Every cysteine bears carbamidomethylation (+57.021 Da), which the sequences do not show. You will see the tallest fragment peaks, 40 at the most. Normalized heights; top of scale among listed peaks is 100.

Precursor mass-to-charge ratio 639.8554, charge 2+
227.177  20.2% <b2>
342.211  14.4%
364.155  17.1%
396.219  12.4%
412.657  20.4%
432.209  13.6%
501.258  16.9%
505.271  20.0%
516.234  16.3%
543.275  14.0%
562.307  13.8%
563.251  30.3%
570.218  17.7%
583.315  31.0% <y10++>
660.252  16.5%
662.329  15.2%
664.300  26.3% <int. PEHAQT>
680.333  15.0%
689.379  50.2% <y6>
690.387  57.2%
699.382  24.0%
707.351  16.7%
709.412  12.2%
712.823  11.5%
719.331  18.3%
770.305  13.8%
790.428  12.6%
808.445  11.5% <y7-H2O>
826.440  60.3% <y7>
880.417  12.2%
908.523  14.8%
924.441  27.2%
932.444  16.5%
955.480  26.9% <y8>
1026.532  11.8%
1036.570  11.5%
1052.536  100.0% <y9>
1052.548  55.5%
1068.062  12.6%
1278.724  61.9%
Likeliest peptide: LLPEHAQTLEK (0.99)
Modified residues: none
Chemical formula: C57H95N15O18
Mass error: -1.3 ppm
Share of listed intensity explained: 34%
Bonds covered: 5 of 10
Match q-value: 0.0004
Observed mass: 1277.696 Da
Residues whose order the peaks leave open: A6-K11

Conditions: Source species: Mus musculus. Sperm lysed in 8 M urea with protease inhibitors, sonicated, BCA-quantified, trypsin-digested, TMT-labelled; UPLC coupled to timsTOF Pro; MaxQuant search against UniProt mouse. Conditions of this sample: material: sperm from caudal epididymis; time: 8 weeks old; multiplexed genotypes: Tmem232 knockout and wild type. Cleavage enzyme: trypsin. Source instrument: timsTOF Pro. Peaks come from MaxQuant's processed lists, in which most multiply charged fragments are given as 1+.